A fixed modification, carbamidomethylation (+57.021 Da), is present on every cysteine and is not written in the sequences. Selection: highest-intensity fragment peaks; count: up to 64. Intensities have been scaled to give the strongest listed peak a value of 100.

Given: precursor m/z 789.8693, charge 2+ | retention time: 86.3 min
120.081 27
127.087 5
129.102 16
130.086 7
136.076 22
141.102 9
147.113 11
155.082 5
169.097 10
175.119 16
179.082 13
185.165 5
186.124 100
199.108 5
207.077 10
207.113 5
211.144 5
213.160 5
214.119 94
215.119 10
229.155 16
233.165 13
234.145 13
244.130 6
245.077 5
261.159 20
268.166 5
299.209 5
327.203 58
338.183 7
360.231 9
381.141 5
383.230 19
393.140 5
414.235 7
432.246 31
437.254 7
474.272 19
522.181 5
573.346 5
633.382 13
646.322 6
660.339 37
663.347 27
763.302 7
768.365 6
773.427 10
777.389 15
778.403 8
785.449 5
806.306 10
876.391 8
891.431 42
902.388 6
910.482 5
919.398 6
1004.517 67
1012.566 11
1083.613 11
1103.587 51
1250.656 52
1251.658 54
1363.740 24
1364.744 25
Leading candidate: [Carbamyl]-YADEFHIPMPTSK
ID confidence: high, 90%
Modified residues: carbamylation on the N-terminus; Molecular formula: C71H103N17O22S; Calculated monoisotopic mass: 1577.7184 Da; Intensity explained: 20%; Bonds covered: 9 of 12; Protein: HMG box domain-containing protein (SEUCBS140593_004872, A0ABP0BRX7); Neutral mass: 1577.724 Da; Order not fixed by the main ion series: A2-D3, P8-M9, P10-T11
Ions assigned: 147.11 = y1 +K; 234.15 = y2 +S; 432.25 = y4 +PT; 660.34 = y6 +PM; 773.43 = y7 +I; 910.48 = y8 +H; 207.08 = b1 +[Carbamyl]-Y; 393.14 = b3 +AD; 522.18 = b4 +E; 806.31 = b6 +FH; 919.40 = b7 +I; 129.10 = y1-H2O; 130.09 = y1-NH3; 414.24 = y4-H2O; 179.08 = a1; 120.08 = imm(F); 136.08 = imm(Y)

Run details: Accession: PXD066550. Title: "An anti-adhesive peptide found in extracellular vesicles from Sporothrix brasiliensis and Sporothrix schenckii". This one is from Sporothrix sp. Extracellular vesicles were isolated from two sporotrichosis agents, Sporothrix brasiliensis and Sporothrix schenckii, grown on solid medium, and their protein cargo was characterised by label-free proteomics to find shared and species-specific components. Three biological replicates per species were run, mostly in technical duplicate. Protease used: trypsin. Spectra were recorded on Orbitrap Exploris 480 using HCD fragmentation.